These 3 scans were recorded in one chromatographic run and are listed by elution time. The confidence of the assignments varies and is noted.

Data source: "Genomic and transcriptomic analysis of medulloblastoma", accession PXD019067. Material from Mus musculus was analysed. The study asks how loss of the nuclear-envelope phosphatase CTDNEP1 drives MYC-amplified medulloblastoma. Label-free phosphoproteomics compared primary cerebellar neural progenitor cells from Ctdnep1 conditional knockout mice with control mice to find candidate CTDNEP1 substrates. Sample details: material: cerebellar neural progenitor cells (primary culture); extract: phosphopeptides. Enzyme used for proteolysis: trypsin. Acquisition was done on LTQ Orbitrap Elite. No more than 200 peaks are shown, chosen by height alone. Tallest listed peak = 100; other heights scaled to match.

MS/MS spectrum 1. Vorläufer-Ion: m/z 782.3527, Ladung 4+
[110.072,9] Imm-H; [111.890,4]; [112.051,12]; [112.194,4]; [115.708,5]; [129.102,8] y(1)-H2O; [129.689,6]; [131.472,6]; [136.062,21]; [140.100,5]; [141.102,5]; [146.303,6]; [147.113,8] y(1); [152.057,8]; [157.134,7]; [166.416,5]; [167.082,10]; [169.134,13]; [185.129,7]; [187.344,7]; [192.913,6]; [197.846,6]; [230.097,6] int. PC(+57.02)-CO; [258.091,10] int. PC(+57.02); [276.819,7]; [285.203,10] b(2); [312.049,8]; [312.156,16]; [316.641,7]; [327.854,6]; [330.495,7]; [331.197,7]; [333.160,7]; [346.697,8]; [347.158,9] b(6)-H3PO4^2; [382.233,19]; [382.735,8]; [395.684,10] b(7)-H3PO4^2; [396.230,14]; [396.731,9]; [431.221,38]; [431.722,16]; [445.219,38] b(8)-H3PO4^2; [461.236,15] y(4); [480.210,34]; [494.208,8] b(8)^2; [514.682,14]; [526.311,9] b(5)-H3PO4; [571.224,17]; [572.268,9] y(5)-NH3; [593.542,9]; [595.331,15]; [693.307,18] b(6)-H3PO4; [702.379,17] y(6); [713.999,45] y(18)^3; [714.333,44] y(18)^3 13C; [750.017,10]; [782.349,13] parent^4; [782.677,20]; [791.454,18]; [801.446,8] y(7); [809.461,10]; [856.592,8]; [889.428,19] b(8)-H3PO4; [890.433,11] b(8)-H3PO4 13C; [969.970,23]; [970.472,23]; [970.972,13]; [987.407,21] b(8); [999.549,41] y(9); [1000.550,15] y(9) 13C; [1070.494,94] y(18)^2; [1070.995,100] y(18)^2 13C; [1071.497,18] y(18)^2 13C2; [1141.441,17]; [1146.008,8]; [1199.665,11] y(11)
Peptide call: RKS(+79.97)TAS(+79.97)PVPC(+57.02)EEQC(+57.02)HSLPTVLQGQEK
Confidence in the match: more likely than not, 65%
Not ruled out: RKST(+79.97)AS(+79.97)PVPC(+57.02)EEQC(+57.02)HSLPTVLQGQEK (less likely, 25%)

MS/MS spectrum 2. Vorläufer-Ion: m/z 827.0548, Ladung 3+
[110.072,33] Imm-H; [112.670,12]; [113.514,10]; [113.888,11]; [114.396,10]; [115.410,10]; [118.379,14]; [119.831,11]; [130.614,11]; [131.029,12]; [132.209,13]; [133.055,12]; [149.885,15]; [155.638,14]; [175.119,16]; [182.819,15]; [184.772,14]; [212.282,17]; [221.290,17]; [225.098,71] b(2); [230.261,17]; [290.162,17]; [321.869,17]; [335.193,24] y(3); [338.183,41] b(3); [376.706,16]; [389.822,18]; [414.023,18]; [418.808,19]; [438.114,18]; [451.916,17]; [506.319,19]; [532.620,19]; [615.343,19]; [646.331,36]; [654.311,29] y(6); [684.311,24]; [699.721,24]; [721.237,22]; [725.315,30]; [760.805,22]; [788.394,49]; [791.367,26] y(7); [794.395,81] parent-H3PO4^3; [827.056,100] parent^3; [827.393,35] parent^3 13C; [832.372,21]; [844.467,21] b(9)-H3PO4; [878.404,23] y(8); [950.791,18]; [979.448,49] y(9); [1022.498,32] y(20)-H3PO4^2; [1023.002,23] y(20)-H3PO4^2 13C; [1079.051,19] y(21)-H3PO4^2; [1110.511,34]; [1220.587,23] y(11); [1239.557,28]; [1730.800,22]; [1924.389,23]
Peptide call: HSLPS(+79.97)GLGLSETQITSHGFDSTK
Confidence in the match: about even, 60%
Not ruled out: HSLPSGLGLS(+79.97)ETQITSHGFDSTK (less likely, 20%); HSLPSGLGLSET(+79.97)QITSHGFDSTK (less likely, 10%)

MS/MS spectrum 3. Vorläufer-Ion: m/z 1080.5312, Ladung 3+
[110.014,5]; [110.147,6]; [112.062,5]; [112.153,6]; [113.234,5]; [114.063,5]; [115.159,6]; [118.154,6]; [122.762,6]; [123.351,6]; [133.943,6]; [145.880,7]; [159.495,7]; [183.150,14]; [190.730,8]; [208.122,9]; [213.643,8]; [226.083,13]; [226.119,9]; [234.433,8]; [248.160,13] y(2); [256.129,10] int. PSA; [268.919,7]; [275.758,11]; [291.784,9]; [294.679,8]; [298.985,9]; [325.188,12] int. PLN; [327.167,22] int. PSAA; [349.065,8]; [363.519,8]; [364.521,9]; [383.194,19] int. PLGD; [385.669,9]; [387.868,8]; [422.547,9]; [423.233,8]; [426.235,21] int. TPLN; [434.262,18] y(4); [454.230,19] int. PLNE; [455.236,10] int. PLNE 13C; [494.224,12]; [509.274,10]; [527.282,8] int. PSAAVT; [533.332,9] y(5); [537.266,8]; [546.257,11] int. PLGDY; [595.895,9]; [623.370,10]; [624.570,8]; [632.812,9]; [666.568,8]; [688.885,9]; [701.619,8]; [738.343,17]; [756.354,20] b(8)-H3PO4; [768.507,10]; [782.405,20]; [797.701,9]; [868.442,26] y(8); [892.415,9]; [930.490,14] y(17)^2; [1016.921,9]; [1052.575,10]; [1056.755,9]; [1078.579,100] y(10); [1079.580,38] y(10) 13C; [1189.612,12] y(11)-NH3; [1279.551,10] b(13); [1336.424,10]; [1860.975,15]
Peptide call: S(+79.97)NTPTSSVPSAAVTPLNESLQPLGDYVSVTK
Confidence in the match: less likely, 25%
Not ruled out: SNT(+79.97)PTSSVPSAAVTPLNESLQPLGDYVSVTK (less likely, 25%); SNTPTSS(+79.97)VPSAAVTPLNESLQPLGDYVSVTK (less likely, 15%); SNTPTS(+79.97)SVPSAAVTPLNESLQPLGDYVSVTK (less likely, 10%)